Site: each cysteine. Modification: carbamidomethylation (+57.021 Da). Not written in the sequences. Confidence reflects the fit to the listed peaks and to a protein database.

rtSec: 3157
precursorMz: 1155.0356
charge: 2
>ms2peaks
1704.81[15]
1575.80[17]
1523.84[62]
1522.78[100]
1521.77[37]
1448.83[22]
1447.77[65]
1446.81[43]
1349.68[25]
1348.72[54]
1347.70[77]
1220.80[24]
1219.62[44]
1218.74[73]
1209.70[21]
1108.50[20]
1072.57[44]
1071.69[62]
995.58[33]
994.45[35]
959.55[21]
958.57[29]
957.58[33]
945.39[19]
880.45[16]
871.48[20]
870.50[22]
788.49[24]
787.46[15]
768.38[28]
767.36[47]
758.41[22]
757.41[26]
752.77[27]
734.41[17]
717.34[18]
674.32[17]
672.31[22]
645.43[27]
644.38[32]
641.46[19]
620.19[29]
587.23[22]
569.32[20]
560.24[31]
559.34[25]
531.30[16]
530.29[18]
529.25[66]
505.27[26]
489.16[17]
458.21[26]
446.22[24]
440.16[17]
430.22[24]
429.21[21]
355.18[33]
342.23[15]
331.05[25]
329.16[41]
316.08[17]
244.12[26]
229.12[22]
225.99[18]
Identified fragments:
mz,ion
225.99,b(2)-H2O
244.12,b(2)
329.16,y(3)
458.21,b(4)-H2O
529.25,y(5)
530.29,y(5) isotope
587.23,b(5)-H2O
644.38,y(6)
674.32,y(12)^2
717.34,b(6)-NH3
734.41,b(6)
757.41,y(7)
788.49,y(14)^2
870.50,y(8)
945.39,b(8)-NH3
957.58,y(9)
1071.69,y(10)
1072.57,y(10) isotope
1218.74,y(11)
1219.62,y(11) isotope
1347.70,y(12)
1348.72,y(12) isotope
1446.81,y(13)
1575.80,y(14)
1704.81,y(15)
Putative peptide: ENMTEEEVEFNSLLDSLGPR (confidence 99%)
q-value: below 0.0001
Precursor neutral mass: 2308.057 Da
Order taken from the database: E1-N2, M3-E5, S16-L17, G18-R20

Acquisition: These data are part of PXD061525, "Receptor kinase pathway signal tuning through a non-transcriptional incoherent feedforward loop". The sample under study is from Arabidopsis thaliana. Conditions of this sample: treatment: CLE45 peptide; material: roots; dose: 20 nM; time: 3 h treatment; extract: anti-GFP immunoprecipitate, gel lane 15-250 kDa. Protein digestion was performed with trypsin. Acquisition instrument: Orbitrap Fusion. The fragment scans are low resolution (about ±0.5 m/z).